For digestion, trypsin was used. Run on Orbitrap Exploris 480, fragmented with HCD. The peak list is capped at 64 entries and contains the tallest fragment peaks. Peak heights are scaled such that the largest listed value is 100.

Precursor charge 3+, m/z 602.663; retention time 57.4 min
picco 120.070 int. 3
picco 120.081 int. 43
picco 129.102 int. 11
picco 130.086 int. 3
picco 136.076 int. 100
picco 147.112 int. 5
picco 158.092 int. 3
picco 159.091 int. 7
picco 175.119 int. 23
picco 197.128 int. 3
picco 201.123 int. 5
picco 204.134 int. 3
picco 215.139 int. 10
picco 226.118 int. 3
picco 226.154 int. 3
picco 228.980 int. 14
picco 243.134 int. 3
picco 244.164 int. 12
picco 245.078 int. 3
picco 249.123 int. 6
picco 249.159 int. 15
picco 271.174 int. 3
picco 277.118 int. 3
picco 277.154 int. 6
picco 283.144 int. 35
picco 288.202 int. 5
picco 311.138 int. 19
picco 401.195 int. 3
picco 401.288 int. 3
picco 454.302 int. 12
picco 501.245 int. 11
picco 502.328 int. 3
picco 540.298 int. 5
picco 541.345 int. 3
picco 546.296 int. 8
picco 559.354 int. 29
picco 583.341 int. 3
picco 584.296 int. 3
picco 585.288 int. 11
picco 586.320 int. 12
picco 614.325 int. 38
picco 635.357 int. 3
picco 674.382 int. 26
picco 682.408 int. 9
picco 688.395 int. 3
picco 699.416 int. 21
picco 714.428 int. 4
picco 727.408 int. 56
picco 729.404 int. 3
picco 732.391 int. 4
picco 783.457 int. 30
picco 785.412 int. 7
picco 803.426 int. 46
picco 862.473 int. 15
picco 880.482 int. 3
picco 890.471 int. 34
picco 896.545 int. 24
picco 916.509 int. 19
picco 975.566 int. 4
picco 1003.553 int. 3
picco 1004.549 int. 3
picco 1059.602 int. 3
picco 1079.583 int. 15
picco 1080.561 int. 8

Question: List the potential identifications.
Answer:
1. RGTEGLIYLEDGTLLR: confident, 99%

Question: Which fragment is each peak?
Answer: {"Imm-Y": 136.076, "b3^2+": 158.092, "y1": 175.119, "int(TL-H2O)": 197.128, "int(TL)": 215.139, "int(LE)": 243.134, "int(ED)": 245.078, "int(IY-CO)": 249.159, "y2-NH3": 271.174, "int(IY)": 277.154, "y2": 288.202, "y3": 401.288, "b5": 501.245, "y4": 502.328, "y5-H2O": 541.345, "y5": 559.354, "b6": 614.325, "y6": 674.382, "a7": 699.416, "b7": 727.408, "y7-H2O": 785.412, "y7": 803.426, "a8": 862.473, "b8": 890.471, "y8": 916.509, "a9": 975.566, "b9": 1003.553, "b9 iso1": 1004.549, "y9": 1079.583}

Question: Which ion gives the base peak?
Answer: At m/z 136.076: Imm-Y, corresponding to the immonium ion of tyrosine.

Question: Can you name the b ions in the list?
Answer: b3, b5, b6, b7, b8 and b9.

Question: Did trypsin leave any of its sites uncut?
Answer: Cleavage was missed after R1, for a total of 1.

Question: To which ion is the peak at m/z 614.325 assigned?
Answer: The ion at m/z 614.325 is b6, corresponding to the first 6 residues (RGTEGL), charge 1+.